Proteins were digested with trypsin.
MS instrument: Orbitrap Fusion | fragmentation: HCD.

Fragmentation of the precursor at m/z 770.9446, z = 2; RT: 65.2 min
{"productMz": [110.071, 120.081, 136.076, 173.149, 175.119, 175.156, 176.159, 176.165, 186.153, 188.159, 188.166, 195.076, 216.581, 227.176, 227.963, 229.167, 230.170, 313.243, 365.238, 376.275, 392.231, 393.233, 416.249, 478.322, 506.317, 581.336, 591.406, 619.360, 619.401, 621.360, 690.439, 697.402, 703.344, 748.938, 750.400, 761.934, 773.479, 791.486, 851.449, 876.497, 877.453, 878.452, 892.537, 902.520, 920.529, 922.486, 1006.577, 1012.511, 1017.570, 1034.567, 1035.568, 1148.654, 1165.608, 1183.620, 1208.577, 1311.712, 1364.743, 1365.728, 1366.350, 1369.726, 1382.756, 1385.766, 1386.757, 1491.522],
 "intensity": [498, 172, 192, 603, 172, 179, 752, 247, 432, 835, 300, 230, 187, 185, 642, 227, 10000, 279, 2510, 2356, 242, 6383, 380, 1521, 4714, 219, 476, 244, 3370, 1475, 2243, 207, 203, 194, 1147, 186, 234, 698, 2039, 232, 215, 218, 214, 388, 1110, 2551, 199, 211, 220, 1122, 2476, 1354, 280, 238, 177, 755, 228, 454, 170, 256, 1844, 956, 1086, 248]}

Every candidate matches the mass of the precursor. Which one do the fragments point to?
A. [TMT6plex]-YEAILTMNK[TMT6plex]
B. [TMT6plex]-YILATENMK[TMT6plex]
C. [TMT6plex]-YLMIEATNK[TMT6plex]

B fits best. b and y ions that find a matching peak: 6 for A, 15 for B and 6 for C.

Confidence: 99%
Fragment matches:
mz,ion
230.170,intact tag
393.233,b(1)
506.317,b(2)
619.401,b(3)
922.486,y(6)
365.238,a(1)
1035.568,y(7)
376.275,y(1)
690.439,b(4)
851.449,y(5)
478.322,a(2)
621.360,y(3)
1148.654,y(8)
750.400,y(4)
1034.567,b(7)
920.529,b(6)
791.486,b(5)
591.406,a(3)
902.520,b(6)-H2O
1165.608,b(8)
773.479,b(5)-H2O
892.537,a(6)
1006.577,a(7)
136.076,imm(Y)
761.934,precursor-H2O 2+
227.176,int IL